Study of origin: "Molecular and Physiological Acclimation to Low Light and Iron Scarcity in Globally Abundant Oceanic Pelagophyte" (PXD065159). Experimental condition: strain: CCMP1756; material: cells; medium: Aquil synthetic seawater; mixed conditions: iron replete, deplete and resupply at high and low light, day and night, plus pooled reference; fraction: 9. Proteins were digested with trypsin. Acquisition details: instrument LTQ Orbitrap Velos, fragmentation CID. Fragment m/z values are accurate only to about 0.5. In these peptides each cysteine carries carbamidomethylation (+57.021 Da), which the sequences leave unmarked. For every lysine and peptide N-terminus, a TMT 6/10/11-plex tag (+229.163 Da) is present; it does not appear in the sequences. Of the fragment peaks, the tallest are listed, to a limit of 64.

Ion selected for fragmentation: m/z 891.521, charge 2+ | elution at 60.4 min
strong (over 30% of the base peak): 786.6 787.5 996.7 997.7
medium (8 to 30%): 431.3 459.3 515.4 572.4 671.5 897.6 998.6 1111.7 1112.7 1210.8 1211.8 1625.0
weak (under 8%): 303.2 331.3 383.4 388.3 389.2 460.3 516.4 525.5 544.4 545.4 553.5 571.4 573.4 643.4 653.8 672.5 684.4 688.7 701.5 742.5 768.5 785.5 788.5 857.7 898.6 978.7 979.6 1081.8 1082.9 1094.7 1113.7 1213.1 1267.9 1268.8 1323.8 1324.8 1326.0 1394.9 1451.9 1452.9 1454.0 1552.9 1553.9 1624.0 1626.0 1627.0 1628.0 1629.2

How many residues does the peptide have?
The peptide is 16 residues long.

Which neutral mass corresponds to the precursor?
Neutral mass: 1781.027 Da; formula: (m/z − 1.00728) × 2.

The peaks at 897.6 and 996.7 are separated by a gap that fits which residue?
Gap 99.1: valine (V), residue mass 99.1.

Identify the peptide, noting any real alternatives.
{"TGAIVDVPVGEGLLGR": "almost certain"}

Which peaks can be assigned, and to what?
b6	786.6
y10	996.7
y10 iso1	997.7
b6 iso1	787.5
b3	459.3
b4	572.4
y12	1210.8
y9	897.6
y5	515.4
y11	1111.7
b5	671.5
y11 iso1	1112.7
y12 iso1	1211.8
a3	431.3
b2	388.3
y13	1323.8
y9 iso1	898.6
a4	544.4
b4 iso1	573.4
b12	1324.8
y7	701.5
b3 iso1	460.3
y15	1451.9
b1	331.3
y5 iso1	516.4
b9	1081.8
b5 iso1	672.5
b11	1267.9
b6-H2O	768.5
b12 iso1	1326.0
a7	857.7
y10-H2O	978.7
b11 iso1	1268.8
y14	1394.9
b9 iso1	1082.9
b2 iso1	389.2

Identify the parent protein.
ATP synthase subunit alpha (PECAL_4P00780, A0A8J2SM38), residues 119 to 134.

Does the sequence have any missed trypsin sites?
No site was missed.